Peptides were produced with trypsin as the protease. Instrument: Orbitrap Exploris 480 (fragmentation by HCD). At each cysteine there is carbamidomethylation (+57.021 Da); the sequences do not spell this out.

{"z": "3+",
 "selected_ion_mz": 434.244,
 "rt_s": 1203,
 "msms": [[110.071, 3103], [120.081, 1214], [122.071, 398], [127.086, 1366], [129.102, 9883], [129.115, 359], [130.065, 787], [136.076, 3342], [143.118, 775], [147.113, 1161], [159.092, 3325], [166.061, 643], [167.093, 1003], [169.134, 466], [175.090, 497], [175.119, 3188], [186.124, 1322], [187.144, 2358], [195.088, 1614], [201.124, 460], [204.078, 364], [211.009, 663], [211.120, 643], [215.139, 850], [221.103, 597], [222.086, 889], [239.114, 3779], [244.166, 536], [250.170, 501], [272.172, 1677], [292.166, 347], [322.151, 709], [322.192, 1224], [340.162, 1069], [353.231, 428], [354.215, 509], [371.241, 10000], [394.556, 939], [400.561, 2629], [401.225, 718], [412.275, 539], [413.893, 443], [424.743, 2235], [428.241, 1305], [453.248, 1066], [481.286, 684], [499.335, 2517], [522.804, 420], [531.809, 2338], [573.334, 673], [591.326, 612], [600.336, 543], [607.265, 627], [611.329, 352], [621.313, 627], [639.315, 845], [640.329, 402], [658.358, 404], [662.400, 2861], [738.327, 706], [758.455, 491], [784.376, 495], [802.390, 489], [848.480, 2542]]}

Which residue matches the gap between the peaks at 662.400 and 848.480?
The match is tryptophan (W): gap 186.080, residue mass 186.079.

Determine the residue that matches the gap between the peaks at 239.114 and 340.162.
Spacing 101.048 -> threonine (T), residue mass 101.048.

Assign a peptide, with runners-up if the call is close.
THTIWYKPVR (confidence 99%)

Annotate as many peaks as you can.
371.241 is y3, 239.114 is b2, 136.076 is Imm-Y, 159.092 is Imm-W, 175.119 is y1, 110.071 is Imm-H, 662.400 is y5, 400.561 is y9^3, 848.480 is y6, 499.335 is y4, 187.144 is int. TI-28, 531.809 is y8^2, 424.743 is y6^2, 186.124 is y3^2, 428.241 is parent-18^3, 340.162 is b3, 453.248 is b4, 215.139 is int. TI, 322.151 is b3-18, 481.286 is y7^2, 211.120 is a2, 621.313 is b5-18, 591.326 is int. IWYK, 221.103 is b2-18, 600.336 is y9^2, 354.215 is y3-17, 250.170 is y4^2, 784.376 is b6-18, 802.390 is b6, 353.231 is y3-18, 522.804 is y8-18^2, 129.115 is Imm-R, 292.166 is int. YK